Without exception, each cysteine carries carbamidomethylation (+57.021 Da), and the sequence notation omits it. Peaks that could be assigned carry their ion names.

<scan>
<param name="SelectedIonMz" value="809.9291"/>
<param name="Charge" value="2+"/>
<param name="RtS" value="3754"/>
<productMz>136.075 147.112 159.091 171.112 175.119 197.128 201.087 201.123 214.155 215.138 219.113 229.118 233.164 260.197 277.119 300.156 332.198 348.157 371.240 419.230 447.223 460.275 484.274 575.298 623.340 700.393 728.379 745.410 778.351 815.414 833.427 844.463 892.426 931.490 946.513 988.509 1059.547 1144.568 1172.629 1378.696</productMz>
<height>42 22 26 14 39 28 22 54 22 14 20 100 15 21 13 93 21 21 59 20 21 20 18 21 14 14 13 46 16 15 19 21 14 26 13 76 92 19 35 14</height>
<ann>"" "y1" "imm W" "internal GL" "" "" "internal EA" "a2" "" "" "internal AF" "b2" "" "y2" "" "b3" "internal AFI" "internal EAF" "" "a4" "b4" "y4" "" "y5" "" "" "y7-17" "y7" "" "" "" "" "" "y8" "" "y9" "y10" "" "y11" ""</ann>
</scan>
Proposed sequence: VEAFIAGWGLDEALK, probability 0.99
Formula: C76H115N17O22 | Intensity explained: 66%

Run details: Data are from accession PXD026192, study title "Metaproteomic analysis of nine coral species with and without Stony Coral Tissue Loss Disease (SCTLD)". Sample details: organism: Dichocoenia stokesii; material: coral nubbin (tissue with skeleton). Proteins were digested with trypsin. The peptides were measured on Orbitrap Fusion Lumos.